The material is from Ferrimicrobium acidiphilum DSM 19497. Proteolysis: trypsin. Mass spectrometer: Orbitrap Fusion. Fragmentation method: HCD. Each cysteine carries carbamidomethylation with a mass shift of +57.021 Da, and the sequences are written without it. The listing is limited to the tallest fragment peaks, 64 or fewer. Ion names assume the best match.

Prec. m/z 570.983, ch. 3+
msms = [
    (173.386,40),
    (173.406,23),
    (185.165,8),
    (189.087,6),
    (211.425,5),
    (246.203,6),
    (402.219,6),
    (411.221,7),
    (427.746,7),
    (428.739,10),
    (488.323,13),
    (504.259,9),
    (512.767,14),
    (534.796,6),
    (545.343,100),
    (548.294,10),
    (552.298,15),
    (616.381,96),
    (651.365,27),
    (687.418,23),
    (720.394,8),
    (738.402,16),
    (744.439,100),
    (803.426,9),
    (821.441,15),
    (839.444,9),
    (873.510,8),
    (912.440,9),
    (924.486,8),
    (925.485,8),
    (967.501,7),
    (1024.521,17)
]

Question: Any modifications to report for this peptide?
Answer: No, there is none to report.

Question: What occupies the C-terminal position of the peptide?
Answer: Arginine, symbol R.

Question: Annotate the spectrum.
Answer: y4 488.32, y5 545.34, y6 616.38, y7 687.42, y8 744.44, b5 552.30, b6 651.37, b7 738.40, b8 839.44, b9 967.50, b10 1024.52, b10 2+ 512.77, b11 2+ 548.29, y9-H2O 2+ 427.75, b7-H2O 720.39, b8-H2O 821.44, b8-H2O 2+ 411.22, b10-NH3 2+ 504.26, a2 185.17, ST internal 189.09

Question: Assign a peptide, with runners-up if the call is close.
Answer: LVAHMVSTQGAAGSIIR (0.99)